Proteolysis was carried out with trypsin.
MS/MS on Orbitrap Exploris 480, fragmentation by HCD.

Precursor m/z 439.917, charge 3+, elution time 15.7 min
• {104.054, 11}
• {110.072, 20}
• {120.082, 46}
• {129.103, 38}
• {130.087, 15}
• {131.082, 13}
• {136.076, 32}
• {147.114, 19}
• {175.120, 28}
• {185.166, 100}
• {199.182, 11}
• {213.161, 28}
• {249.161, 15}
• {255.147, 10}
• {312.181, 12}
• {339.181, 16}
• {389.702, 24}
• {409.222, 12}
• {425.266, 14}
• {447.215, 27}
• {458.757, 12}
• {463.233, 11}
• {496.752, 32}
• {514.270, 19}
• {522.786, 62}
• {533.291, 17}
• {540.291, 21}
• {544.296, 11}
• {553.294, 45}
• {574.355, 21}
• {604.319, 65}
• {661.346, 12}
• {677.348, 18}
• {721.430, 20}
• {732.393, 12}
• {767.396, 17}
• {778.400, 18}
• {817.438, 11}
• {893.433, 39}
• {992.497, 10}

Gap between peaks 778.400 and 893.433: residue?
Gap of 115.033 observed, consistent with residue mass 115.027 for aspartate (D).

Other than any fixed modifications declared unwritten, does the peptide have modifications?
No.

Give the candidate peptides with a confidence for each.
- VILVDTHDLHR, 99%

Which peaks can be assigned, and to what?
imm H 110.072, y1 175.120, a2 185.166, b2 213.161, y2 312.181, y5++ 339.181, y6++ 389.702, y3 425.266, y7++ 447.215, y8++ 496.752, y4 540.291, y9-H2O++ 544.296, y9++ 553.294, y5 677.348, y6 778.400, y7 893.433, y8 992.497

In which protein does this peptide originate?
Alanine-tRNA ligase (DEACI_2567, A0A8S0Y3H2), residues 67 to 77.